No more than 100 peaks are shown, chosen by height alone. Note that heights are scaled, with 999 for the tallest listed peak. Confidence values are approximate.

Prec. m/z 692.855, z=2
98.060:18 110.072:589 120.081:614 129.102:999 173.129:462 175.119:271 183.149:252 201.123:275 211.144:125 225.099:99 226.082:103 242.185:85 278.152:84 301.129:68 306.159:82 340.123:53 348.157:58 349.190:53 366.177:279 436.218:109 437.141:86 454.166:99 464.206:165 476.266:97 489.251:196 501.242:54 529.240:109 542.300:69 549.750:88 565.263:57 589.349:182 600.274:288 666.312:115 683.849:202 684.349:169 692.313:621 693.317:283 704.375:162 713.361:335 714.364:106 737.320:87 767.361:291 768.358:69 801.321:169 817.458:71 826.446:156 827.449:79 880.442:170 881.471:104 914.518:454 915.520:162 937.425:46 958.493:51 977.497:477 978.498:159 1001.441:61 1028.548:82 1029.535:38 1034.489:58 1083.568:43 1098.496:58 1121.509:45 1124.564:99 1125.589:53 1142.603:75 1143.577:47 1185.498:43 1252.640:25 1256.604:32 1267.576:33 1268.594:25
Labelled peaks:
- y_1, 175.119
- y_2, 306.159
- y_4, 476.266
- y_5, 589.349
- y_6, 704.375
- y_7, 817.458
- y_8, 914.518
- y_9, 1028.548
- y_10, 1142.603
- y_10-NH3, 1125.589
- b_2-H2O, 225.099
- b_2-NH3, 226.082
- b_3-NH3, 340.123
- b_4-NH3, 454.166
- p-H2O++, 683.849
- p-H2O++ isotope, 684.349
- y_8 isotope, 915.520
Assignment: QNNNPLDLAVMR, firm
Mods: none | Elemental formula: C57H97N19O19S | Monoisotopic mass: 1383.6929 Da | Explained intensity: 21% | Cleavages seen: 9 of 11 | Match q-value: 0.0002 | Source protein: Bromodomain adjacent to zinc finger domain protein 2A (Baz2a, Q91YE5) | Location: 1564-1575 | Taxon: Mus musculus | Stretches of unproven order: Q1-N2, A9-V10

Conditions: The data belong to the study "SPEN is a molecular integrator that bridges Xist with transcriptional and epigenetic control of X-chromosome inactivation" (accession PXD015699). Material from Mus musculus was analysed. Sample details: material: nuclear extract; extract: GFP-trap immunoprecipitate. The digesting enzyme was trypsin. MS2 spectra: HCD, acquired on Q Exactive HF-X.